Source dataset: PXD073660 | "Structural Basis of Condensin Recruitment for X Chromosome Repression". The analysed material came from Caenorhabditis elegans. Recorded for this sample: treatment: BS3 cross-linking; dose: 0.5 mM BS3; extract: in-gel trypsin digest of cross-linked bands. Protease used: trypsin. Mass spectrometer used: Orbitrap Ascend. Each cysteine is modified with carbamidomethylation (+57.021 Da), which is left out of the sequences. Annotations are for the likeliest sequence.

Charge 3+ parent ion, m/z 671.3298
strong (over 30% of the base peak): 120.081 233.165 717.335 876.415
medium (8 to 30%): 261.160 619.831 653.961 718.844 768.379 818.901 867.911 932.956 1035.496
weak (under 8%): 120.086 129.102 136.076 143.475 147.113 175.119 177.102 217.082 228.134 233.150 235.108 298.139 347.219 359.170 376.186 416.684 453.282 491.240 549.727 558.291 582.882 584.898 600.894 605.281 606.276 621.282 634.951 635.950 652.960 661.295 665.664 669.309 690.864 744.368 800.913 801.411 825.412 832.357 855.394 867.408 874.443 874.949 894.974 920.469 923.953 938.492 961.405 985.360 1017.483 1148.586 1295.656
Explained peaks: none
Ranked matches: not identified
Measured neutral mass: 2010.968 Da